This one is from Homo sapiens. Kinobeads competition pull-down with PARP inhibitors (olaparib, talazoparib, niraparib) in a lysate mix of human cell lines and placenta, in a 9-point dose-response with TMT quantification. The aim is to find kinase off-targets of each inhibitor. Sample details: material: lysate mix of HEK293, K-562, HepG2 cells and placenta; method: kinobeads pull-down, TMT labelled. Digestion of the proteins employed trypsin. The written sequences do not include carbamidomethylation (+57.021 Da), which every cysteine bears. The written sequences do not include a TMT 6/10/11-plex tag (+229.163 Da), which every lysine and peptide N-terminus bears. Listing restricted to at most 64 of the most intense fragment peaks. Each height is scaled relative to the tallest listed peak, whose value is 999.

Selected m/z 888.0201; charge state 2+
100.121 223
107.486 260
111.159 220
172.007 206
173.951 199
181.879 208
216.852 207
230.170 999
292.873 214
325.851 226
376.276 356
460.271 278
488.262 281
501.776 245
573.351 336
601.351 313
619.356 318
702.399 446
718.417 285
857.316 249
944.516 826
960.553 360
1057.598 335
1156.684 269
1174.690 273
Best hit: NGSLTLELVNEK
Confidence in the match: 0.99
Competing matches: none
Molecular formula: C72[13C]8H137N17[15N]2O25
Calculated monoisotopic mass: 1774.0242 Da
Share of listed intensity explained: 70%
Bonds covered: 8 of 11
Neutral mass: 1774.026 Da
Cleavage: one end was not made by the enzyme
Order taken from the database: N1-S3, N10-E11
Peak assignments: 230.170 -> cleaved tag, 376.276 -> y1, 460.271 -> a3, 488.262 -> b3, 573.351 -> a4, 601.351 -> b4, 619.356 -> y3, 702.399 -> b5, 718.417 -> y4, 944.516 -> b7, 960.553 -> y6, 1057.598 -> b8, 1156.684 -> b9, 1174.690 -> y8